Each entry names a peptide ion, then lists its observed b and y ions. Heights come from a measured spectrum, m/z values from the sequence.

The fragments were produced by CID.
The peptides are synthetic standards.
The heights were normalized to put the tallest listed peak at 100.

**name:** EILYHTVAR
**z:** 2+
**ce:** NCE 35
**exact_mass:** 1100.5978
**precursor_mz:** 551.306
Product m/z, height, Annotation
175.12, 4.0, y1
243.13, 21.0, b2
246.16, 7.0, y2
292.17, 19.0, y5++
345.22, 11.0, y3
356.22, 17.0, b3
373.70, 22.0, y6++
430.24, 100.0, y7++
446.27, 49.0, y4
486.78, 23.0, y8++
519.28, 10.0, b4
583.33, 100.0, y5
656.34, 16.0, b5
746.39, 83.0, y6
757.39, 5.0, b6
856.46, 3.0, b7
859.48, 54.0, y7
927.49, 5.0, b8
//

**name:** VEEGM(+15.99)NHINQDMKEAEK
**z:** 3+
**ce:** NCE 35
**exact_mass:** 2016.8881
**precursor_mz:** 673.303
Product m/z, height, Annotation
229.12, 9.0, b2
347.19, 2.0, y3
358.16, 2.0, b3
368.19, 4.0, y6++
476.24, 2.0, y4
546.75, 4.0, y9++
584.76, 1.0, b10++
603.30, 4.0, y10++
604.33, 3.0, y5
642.27, 4.0, b11++
728.85, 5.0, y12++
735.37, 5.0, y6
802.36, 3.0, y13++
813.32, 2.0, b7
830.87, 32.0, y14++
836.36, 2.0, b14++
850.40, 2.0, y7
895.40, 100.0, y15++
926.40, 2.0, b8
936.40, 6.0, b16++
959.92, 21.0, y16++
1092.50, 2.0, y9
1283.53, 2.0, b11
//

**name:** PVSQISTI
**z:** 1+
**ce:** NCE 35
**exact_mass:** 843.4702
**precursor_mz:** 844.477
Product m/z, height, Annotation
284.16, 8.0, b3
412.22, 40.0, b4
433.27, 2.0, y4
525.30, 100.0, b5
561.32, 4.0, y5
612.34, 45.0, b6
648.36, 10.0, y6
713.38, 29.0, b7
//